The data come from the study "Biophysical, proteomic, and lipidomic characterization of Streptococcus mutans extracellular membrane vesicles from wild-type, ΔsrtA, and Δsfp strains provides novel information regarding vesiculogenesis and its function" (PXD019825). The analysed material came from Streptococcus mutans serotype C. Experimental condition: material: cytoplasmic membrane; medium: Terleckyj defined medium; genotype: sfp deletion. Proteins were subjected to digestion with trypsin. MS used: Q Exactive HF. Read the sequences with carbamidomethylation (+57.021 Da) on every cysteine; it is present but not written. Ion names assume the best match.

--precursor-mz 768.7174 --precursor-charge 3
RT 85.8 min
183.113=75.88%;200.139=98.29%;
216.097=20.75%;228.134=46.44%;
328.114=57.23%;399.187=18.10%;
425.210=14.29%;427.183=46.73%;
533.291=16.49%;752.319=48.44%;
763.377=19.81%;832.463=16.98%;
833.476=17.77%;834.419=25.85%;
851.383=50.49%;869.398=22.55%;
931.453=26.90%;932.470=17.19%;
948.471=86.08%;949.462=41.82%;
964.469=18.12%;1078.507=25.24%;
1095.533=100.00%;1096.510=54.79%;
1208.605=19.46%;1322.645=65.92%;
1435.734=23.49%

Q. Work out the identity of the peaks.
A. 200.14 is a2 | 216.10 is int(TN) | 228.13 is b2 | 328.11 is int(PDD) | 425.21 is b4-H2O | 427.18 is int(PDDV) | 533.29 is y4 | 752.32 is b7-H2O | 763.38 is y6 | 834.42 is y7 | 851.38 is b8-H2O | 869.40 is b8 | 931.45 is y16²⁺ | 948.47 is y8 | 964.47 is b9-H2O | 1078.51 is b10-H2O | 1095.53 is y9 | 1096.51 is b10 | 1208.61 is y10 | 1322.65 is y11 | 1435.73 is y12

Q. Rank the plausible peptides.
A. QVTNPDDVINLFNATEEEKK
Est. probability: 0.99

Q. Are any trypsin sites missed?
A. 1 skipped, after K19.

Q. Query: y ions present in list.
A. y4, y6, y7, y8, y9, y10, y11, y12 and y16.

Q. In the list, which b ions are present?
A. b2, b8 and b10.

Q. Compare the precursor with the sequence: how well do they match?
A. Since the calculated m/z is 768.7166, the error works out to +1.0 ppm.